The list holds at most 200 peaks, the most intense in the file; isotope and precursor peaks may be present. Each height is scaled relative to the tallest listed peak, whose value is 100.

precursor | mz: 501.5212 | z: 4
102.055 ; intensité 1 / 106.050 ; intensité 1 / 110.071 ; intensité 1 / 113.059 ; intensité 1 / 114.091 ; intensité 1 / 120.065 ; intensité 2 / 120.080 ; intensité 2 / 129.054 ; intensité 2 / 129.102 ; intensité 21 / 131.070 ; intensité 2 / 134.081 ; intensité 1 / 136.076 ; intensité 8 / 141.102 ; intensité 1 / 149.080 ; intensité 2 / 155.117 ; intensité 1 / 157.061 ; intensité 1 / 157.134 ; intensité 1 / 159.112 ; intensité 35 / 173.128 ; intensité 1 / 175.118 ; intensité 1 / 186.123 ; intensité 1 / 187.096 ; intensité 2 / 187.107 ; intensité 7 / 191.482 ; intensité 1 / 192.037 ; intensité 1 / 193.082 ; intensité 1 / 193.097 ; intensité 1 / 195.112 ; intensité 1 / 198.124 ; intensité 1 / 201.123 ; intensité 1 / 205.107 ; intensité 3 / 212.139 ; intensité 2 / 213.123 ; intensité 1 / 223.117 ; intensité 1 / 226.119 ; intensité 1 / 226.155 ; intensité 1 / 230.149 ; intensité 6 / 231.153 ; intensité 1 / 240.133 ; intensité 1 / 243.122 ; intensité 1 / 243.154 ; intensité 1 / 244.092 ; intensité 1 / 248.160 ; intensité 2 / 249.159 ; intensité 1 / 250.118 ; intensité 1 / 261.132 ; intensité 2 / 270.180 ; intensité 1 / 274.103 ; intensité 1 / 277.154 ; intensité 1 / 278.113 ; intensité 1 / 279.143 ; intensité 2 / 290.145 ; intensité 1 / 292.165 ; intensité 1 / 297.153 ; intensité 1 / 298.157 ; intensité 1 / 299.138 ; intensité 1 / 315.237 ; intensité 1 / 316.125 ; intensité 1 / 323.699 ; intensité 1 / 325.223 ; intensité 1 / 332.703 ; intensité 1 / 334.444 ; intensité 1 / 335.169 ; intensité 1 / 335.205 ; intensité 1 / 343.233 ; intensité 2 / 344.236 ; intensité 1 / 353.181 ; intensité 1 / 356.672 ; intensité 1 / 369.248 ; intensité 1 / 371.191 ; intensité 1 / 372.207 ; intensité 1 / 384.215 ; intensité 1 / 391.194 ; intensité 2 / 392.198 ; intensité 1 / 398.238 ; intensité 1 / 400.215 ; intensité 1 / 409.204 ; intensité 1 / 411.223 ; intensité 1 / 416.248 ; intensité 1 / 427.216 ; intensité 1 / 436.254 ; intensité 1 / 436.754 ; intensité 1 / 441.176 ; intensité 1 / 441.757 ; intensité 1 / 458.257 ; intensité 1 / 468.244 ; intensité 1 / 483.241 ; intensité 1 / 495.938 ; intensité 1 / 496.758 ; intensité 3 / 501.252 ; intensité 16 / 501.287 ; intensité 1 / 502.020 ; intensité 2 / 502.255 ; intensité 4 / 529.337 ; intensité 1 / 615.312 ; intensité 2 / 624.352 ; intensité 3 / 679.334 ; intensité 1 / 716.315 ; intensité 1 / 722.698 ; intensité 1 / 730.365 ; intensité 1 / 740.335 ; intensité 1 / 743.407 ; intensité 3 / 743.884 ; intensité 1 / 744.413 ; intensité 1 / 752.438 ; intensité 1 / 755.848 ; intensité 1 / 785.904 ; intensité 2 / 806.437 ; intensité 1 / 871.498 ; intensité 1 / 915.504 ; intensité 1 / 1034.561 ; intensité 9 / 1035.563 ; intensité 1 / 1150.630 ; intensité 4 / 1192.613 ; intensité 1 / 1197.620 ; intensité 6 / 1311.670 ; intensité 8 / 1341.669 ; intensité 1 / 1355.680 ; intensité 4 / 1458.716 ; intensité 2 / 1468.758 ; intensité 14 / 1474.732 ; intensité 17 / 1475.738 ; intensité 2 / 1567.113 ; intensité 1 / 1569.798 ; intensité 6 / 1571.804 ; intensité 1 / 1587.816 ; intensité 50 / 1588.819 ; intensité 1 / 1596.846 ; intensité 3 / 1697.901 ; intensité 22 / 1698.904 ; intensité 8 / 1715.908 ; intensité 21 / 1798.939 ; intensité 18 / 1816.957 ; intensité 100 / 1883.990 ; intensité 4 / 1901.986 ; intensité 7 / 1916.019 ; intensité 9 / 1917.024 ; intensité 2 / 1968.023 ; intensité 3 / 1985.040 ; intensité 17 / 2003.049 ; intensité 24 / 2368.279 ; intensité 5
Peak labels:
  1816.957 y14+
  1587.816 y12+
  159.112 a2+
  2003.049 p+
  1697.901 y13-H2O+
  1715.908 y13+
  1798.939 y14-H2O+
  1474.732 y11+
  1916.019 y15+
  1034.561 y8+
  136.076 immonium Y
  1698.904 y13-H2O+ 13C
  1311.670 y10+
  187.107 b2+
  230.149 y2-H2O+
  1569.798 y12-H2O+
  1197.620 y9+
  1883.990 b15+
  743.407 y6+
  615.312 y5+
  1917.024 y15+ 13C
  120.065 y1+
  120.080 immonium F
  343.233 int TKI
  785.904 y12-NH3++
  1475.738 y11+ 13C
  391.194 int IYN
  248.160 y2+
  1588.819 y12+ 13C
  871.498 y7+
  529.337 b5+
  468.244 y4+
  806.437 b7+
  201.123 int VT
  292.165 int YK
  372.207 y6++
  102.055 y1-H2O+
  249.159 int IY-CO
  173.128 int VT-CO
  278.113 int YN
  436.254 y7++
  744.413 y6+ 13C
  325.223 int TKI-H2O
  411.223 y3+
  441.176 int YNY
  416.248 b4+
  277.154 int IY
  250.118 int YN-CO
  398.238 b4-H2O+
  231.153 y2-H2O+ 13C
  392.198 int IYN 13C
  344.236 int TKI 13C
  1035.563 y8+ 13C
Proposed sequence: SVTKIYNYYKKFGYKT
Certainty: firm
Modified residues: none; Chemical formula: C97H143N21O25; Precursor error: -0.4 ppm; Explained intensity: 71%; Bond coverage: 15 of 15; Protein: Transaldolase (TALDO1, Q2TBL6); Location: 216-231

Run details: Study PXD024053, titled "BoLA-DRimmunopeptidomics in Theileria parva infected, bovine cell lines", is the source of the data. Derived from Bos taurus. No protease step here; the peptides were measured undigested.